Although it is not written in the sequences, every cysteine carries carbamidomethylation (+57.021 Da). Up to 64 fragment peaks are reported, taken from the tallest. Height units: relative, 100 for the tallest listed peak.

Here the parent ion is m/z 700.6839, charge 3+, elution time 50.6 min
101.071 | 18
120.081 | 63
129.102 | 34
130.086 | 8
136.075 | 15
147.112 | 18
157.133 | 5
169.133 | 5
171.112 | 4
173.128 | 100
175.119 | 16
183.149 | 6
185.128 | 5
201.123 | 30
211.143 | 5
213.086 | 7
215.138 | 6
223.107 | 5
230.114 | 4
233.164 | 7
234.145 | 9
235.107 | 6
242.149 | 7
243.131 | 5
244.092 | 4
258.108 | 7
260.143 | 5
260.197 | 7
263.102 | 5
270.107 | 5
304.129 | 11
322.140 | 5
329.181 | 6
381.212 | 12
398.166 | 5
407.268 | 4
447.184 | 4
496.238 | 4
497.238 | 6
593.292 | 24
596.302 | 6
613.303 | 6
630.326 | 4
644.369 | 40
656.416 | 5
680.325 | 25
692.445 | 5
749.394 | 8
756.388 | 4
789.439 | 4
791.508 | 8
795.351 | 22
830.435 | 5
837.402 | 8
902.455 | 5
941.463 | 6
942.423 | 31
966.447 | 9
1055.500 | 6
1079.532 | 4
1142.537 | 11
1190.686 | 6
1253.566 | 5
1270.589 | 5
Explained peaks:
147.112  y1 +K
234.145  y2 +S
381.212  y3 +F
496.238  y4 +D
593.292  y5 +P
680.325  y6 +S
795.351  y7 +D
942.423  y8 +F
1055.500  y9 +L
1142.537  y10 +S
1270.589  y11 +Q
756.388  y13++ +KL
201.123  b2 +SL
329.181  b3 +Q
830.435  b7
129.102  y1-H2O
130.086  y1-NH3
1253.566  y11-NH3
941.463  b8-NH3
173.128  a2
213.086  int PD
230.114  int QE-CO
235.107  int FS
242.149  int LQ
258.108  int QE
260.143  int MK
263.102  int FD
447.184  int FDSP
101.071  imm. Q
120.081  imm. F
Top candidate: SLQEMKLQSLFDSPDFSK [confident]
Calculated monoisotopic mass: 2099.0245 Da
Precursor mass error: +2.6 ppm
Share of listed intensity explained: 67%
Bonds covered: 14 of 17
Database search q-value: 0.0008
Species: Homo sapiens
Precursor neutral mass: 2099.030 Da
Order taken from the database: S1-L2, E4-M5, K6-L7

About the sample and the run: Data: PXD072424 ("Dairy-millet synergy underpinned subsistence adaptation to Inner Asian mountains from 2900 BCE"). Sample source (organism): Homo sapiens. Recorded for this sample: material: dental calculus; extract: EDTA demineralization, FASP tryptic digest. The digesting enzyme was trypsin. Instrument: Q Exactive HF.